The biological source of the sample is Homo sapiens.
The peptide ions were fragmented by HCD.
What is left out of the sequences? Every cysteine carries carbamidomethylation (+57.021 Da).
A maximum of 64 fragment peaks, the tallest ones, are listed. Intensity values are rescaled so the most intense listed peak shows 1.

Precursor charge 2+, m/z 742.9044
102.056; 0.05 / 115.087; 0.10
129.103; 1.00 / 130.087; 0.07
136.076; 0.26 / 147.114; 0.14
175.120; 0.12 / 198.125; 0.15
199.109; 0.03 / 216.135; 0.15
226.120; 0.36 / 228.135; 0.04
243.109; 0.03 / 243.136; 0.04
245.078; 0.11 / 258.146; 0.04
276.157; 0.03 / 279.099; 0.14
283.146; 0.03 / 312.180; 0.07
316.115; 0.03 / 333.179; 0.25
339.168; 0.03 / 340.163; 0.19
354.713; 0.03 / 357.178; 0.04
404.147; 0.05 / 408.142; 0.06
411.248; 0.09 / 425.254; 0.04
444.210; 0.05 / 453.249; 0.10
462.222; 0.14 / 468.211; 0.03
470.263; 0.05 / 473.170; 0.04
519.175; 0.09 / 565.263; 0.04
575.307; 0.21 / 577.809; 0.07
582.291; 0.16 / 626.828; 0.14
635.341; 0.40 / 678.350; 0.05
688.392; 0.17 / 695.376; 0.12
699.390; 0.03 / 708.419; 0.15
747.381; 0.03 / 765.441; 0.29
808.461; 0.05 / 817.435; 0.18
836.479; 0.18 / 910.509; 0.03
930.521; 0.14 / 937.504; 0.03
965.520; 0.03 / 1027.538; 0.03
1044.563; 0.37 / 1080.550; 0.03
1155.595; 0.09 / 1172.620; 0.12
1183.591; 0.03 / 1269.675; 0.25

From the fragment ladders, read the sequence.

Precursor record: m/z 742.9044 | charge 2+ | neutral mass 1483.794 Da.

The y-ion series, read from the C-terminus, with a start of 19.018 (water plus a proton):
y1 147.114: +128.096 = K
y2 276.157: +129.043 = E
y3 333.179: +57.022 = G
y4 462.222: +129.043 = E
y5 575.307: +113.085 = L/I
y6 688.392: +113.085 = L/I
y7 817.435: +129.043 = E
y8 930.521: +113.086 = L/I
y9 1044.563: +114.042 = N
y10 1172.620: +128.057 = Q
y11 1269.675: +97.055 = P
From the final y ion to the whole peptide (MH+): 215.13 = a gap, perhaps K + S

b fragments, read from the N-terminus, starting with one proton (1.007):
b2 216.135: +215.128 = a gap, perhaps K + S
b? 910.509: +694.374 = a gap of unknown composition

Together the steps give [215.128 Da]PQNLELLEGEK, with each open stretch written as its mass. I and L are not distinguished.

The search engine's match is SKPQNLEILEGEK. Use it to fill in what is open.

215.128 Da is SK, whose residues add up to 215.127.
Whole peptide: calculated 1483.788 Da, measured 1483.794.

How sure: very high, 99%
Fragment matches:
102.056,immonium E
129.103,y1-18
130.087,y1-17
147.114,y1
198.125,b2-18
199.109,b2-17
216.135,b2
226.120,int. PQ
228.135,int. NL
243.109,int. QN
243.136,int. LE
258.146,y2-18
276.157,y2
316.115,int. EGE
333.179,y3
339.168,int. NLE-18
340.163,int. PQN
357.178,int. NLE
444.210,y4-18
453.249,int. PQNL
462.222,y4
470.263,int. NLEI
575.307,y5
577.809,y10-18^2+
582.291,int. PQNLE
626.828,y11-17^2+
635.341,y11^2+
688.392,y6
695.376,int. PQNLEI
699.390,y12^2+
817.435,y7
910.509,b8
930.521,y8
1027.538,y9-17
1044.563,y9
1155.595,y10-17
1172.620,y10
1269.675,y11